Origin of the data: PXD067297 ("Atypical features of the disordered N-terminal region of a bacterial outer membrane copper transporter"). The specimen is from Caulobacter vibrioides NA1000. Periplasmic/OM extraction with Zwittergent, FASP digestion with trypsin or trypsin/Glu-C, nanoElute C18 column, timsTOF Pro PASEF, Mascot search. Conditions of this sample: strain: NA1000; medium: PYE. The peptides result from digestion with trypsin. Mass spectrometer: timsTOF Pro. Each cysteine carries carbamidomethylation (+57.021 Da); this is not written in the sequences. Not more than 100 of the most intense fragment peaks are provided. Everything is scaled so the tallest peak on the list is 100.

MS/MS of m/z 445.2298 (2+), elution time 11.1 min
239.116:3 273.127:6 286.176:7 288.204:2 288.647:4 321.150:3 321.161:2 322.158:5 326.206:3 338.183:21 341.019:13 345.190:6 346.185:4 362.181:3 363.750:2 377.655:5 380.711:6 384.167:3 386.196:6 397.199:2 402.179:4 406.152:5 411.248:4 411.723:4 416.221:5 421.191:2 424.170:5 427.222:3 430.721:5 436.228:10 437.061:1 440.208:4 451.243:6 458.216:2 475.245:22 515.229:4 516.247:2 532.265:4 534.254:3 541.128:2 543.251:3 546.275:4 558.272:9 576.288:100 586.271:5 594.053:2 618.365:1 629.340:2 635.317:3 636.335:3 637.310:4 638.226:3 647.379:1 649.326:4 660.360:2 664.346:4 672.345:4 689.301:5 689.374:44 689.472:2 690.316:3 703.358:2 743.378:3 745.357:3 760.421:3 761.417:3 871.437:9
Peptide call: EAITHYR
ID confidence: 0.99
Modified residues: none
Chemical formula: C39H60N12O12
Monoisotopic mass: 888.4454 Da
Precursor mass error: -0.4 ppm
Intensity explained: 58%
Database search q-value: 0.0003
Source protein: Pseudouridine synthase (CCNA_00485, A0A0H3C4T0)
Species: Caulobacter vibrioides
Stretches of unproven order: Y6-R7
Assigned peaks:
338.183,y2 +YR
475.245,y3 +H
576.288,y4 +T
288.647,y4²⁺
689.374,y5 +I
345.190,y5²⁺
760.421,y6 +A
380.711,y6²⁺
321.161,y2-NH3
458.216,y3-NH3
558.272,y4-H2O
672.345,y5-NH3
743.378,y6-NH3
286.176,a3
436.228,p-H2O²⁺
239.116,int. TH
384.167,int. THY-H2O
402.179,int. THY